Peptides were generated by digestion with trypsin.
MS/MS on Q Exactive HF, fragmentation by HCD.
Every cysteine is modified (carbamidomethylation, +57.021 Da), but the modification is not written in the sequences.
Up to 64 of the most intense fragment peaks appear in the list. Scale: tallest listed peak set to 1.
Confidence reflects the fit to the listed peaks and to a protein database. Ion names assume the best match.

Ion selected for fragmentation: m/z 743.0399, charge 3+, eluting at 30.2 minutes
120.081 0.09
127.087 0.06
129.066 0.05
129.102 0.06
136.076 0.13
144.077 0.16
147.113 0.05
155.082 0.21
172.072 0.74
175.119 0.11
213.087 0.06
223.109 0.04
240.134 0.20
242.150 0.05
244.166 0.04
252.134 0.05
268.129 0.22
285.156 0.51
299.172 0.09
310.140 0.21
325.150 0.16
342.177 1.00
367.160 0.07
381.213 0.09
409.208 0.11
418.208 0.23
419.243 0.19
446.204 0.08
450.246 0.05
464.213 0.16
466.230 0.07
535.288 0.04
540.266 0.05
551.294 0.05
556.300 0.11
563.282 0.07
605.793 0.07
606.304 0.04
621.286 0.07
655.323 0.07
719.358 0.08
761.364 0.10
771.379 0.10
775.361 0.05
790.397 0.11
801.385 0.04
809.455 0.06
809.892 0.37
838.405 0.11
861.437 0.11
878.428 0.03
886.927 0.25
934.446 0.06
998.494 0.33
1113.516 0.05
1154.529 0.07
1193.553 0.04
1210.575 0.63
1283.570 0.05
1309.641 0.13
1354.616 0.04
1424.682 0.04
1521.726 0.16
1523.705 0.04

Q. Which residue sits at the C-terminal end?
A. R, arginine.

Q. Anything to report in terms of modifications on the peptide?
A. Yes (carbamylation on the N-terminus).

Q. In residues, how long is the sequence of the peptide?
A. Peptide length = 20 residues.

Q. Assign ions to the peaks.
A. 175.119 -> y1; 419.243 -> y3; 556.300 -> y4; 719.358 -> y5; 790.397 -> y6; 861.437 -> y7; 998.494 -> y8; 1113.516 -> y9; 1210.575 -> y10; 605.793 -> y10++; 1309.641 -> y11; 655.323 -> y11++; 1424.682 -> y12; 1521.726 -> y13; 761.364 -> y13++; 809.892 -> y14++; 838.405 -> y15++; 886.927 -> y16++; 172.072 -> b1; 285.156 -> b2; 342.177 -> b3; 1193.553 -> y10-NH3; 801.385 -> y14-NH3++; 268.129 -> b2-NH3; 325.150 -> b3-NH3; 535.288 -> b5-NH3; 144.077 -> a1; 127.087 -> internal-PG-CO; 155.082 -> internal-PG; 213.087 -> internal-PD; 252.134 -> internal-PGP; 310.140 -> internal-PPD; 367.160 -> internal-GPPD; 409.208 -> internal-PPDV; 464.213 -> internal-PGPPD; 563.282 -> internal-PGPPDV; 621.286 -> internal-PPDVPD; 120.081 -> F immonium; 136.076 -> Y immonium

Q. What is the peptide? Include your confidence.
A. (carb)-QLGLPGPPDVPDHAAYHPFR
Certainty: good, 90%